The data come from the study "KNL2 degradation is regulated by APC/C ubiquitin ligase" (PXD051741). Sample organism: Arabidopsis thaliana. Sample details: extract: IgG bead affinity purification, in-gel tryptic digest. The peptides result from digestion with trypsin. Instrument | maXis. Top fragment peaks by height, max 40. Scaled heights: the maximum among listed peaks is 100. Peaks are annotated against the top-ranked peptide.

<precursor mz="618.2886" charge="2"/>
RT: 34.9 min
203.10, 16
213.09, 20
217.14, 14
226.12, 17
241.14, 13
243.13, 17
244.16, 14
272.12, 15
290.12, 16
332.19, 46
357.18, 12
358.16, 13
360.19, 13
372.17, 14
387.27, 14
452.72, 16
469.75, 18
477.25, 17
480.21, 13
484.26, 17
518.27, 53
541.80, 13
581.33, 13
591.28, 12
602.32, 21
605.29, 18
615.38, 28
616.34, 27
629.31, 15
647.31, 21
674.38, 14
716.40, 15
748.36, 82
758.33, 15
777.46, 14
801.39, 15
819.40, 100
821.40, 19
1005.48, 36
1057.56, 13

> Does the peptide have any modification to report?
No, nothing to report.

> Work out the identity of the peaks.
a2+ 203.10 | b2-H2O+ 213.09 | y4+ 332.19 | y5+ 518.27 | y6+ 647.31 | y7+ 748.36 | y8-H2O+ 801.39 | y8+ 819.40 | y9+ 1005.48

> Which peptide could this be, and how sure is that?
TEWATEWGGAK
Estimated confidence: 99%

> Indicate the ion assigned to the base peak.
Peak m/z 819.40 -> y8+: the last 8 residues (ATEWGGAK), charge 1+.